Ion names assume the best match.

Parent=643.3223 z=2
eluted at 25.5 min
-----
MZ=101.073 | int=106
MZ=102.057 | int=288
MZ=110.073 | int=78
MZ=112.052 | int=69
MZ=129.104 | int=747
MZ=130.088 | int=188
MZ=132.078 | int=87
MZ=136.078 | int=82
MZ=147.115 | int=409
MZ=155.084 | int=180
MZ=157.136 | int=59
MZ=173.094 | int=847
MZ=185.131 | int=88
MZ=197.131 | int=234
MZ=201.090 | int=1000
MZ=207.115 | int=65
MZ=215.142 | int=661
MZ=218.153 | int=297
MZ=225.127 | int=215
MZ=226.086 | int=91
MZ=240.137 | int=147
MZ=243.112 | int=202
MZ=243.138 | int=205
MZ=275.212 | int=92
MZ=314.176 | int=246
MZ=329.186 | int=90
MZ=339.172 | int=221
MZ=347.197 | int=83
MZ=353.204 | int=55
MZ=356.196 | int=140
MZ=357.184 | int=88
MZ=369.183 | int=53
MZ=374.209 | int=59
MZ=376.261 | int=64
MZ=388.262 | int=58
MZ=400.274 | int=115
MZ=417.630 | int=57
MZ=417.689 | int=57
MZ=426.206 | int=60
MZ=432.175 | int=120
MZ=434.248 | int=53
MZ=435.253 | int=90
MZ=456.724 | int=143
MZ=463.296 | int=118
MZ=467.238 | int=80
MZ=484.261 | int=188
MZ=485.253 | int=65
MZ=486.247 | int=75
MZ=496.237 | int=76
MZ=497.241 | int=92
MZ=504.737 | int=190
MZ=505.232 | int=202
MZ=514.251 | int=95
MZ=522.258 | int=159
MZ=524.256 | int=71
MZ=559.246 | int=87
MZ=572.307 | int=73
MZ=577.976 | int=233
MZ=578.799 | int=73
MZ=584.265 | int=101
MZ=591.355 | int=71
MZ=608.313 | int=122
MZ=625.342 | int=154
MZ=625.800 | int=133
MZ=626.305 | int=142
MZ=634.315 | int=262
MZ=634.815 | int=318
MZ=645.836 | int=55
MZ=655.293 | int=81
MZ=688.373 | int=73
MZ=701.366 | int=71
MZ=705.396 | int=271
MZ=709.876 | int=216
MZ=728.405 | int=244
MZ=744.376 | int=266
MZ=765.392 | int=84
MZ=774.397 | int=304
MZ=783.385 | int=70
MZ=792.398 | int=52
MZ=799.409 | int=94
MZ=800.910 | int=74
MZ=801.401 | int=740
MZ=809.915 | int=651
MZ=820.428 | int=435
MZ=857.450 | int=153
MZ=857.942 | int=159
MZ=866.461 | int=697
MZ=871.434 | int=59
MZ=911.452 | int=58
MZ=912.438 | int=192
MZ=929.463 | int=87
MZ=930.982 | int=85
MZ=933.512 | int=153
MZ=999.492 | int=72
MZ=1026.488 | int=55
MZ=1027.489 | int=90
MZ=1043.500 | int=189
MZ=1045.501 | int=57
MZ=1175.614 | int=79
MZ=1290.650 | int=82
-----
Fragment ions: y1-H2O = 129.104, y7 = 801.401, a2 = 215.142, y1 = 147.115, precursor-NH3 2+ = 634.815, y2 = 218.153, a1 = 102.057, y6 = 744.376, precursor-H2O 2+ = 634.315, b3-H2O = 339.172, b2-H2O = 225.127, b2 = 243.138, y8-NH3 = 912.438, y9 = 1043.500, y1-NH3 = 130.088, y4 = 484.261, y9 2+ = 522.258, y8-NH3 2+ = 456.724, LNQ internal = 356.196, imm. Q = 101.073, a3 = 329.186, b3 = 357.184, y8 = 929.463, y3 = 347.197, imm. Y = 136.078, b4-H2O = 467.238, imm. H = 110.073, y10 2+ = 578.799, b5-H2O = 524.256, y7-H2O = 783.385, y8-H2O = 911.452, y9-NH3 = 1026.488
Top hit: ELNQGPYHEAK (confidence 0.99)
PTMs: none
Chemical formula: C56H84N16O19
Precursor error: +15.7 ppm
Share of listed intensity explained: 39%
Bond coverage: 9 of 10
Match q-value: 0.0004
From protein: Cytochrome ubiquinol oxidase subunit I (RAK27_00755, A0AAW9JXV2)
Protein positions: 441-451
Precursor neutral mass: 1284.630 Da
Stretches of unproven order: P6-Y7

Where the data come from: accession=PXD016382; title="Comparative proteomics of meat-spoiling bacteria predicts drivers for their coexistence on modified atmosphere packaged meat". Sample details: material: bacterial cells; medium: meat simulation medium; time: exponential growth phase. The enzyme used for digestion was trypsin. Fragmentation was carried out by HCD, with Q Exactive HF-X as the instrument.